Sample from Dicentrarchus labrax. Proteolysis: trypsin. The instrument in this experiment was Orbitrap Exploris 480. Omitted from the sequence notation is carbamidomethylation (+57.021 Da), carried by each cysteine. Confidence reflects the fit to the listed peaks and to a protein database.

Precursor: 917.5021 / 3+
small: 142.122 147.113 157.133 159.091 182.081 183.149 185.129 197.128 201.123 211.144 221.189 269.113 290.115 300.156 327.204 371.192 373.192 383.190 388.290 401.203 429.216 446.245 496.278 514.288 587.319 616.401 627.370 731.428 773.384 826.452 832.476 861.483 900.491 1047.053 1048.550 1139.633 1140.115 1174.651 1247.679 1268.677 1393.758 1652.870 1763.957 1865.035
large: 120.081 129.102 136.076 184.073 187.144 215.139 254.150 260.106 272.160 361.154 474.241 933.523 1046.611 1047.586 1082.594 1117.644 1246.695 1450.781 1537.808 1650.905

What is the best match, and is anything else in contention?
  LTGMAIADITLLSGFEALTTDLDKLK (99%)

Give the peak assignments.
- y1, 147.113
- y3, 388.290
- y5, 616.401
- y6, 731.428
- y7, 832.476
- y8, 933.523
- y9, 1046.611
- y10, 1117.644
- y11, 1246.695
- y12, 1393.758
- y13, 1450.781
- y14, 1537.808
- y15, 1650.905
- y16, 1763.957
- y17, 1865.035
- y19(2+), 1047.053
- y20(2+), 1082.594
- y22(2+), 1174.651
- y24(2+), 1268.677
- b2, 215.139
- b3, 272.160
- b5, 474.241
- b6, 587.319
- b8, 773.384
- y1-H2O, 129.102
- b2-H2O, 197.128
- b3-H2O, 254.150
- a2, 187.144
- a5, 446.245
- internal-AI-CO, 157.133
- internal-AI, 185.129
- internal-LS, 201.123
- internal-GMA, 260.106
- internal-TGM, 290.115
- internal-IAD, 300.156
- internal-TGMA, 361.154
- internal-AIAD, 371.192
- internal-GMAI, 373.192
- internal-ADIT, 401.203
- imm. F, 120.081

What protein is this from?
Complement C4B (Chido/Rodgers blood group) (LOC127366977, A0A8C4ES51), residues 1443 to 1468.

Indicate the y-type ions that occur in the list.
y1, y3, y5, y6, y7, y8, y9, y10, y11, y12, y13, y14, y15, y16, y17, y19, y20, y22 and y24.

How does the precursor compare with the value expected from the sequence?
From the calculated m/z, 917.5014, an error of +0.8 ppm follows.